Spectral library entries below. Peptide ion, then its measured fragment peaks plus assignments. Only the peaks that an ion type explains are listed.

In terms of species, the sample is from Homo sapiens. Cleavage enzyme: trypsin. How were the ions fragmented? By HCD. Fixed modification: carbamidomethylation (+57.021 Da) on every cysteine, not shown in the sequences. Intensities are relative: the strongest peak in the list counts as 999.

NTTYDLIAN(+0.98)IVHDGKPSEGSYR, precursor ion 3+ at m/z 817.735
136.076[136] (imm Y)
188.104[375] (a_2)
199.072[153] (b_2-17)
216.099[999] (b_2)
299.136[382] (b_3-18)
362.135[56] (int. TYD-18)
380.147[123] (int. TYD)
438.211[67] (int. HDGK)
462.200[239] (b_4-18)
482.238[163] (y_4)
578.216[59] (b_5-17)
690.311[169] (b_6-18)
691.306[168] (b_6-17)
795.365[797] (y_7)
803.388[133] (b_7-18)
812.063[119] (precursor-17^3)
815.895[311] (y_15^2)
872.432[226] (y_16^2)
928.985[65] (y_17^2)
980.480[315] (y_9)
986.499[265] (y_18^2)
1068.035[363] (y_19^2)
1095.517[65] (y_10)
1118.550[277] (y_20^2)
1119.052[431] (y_20^2 isotope)
1232.579[144] (y_11)
ID confidence: very high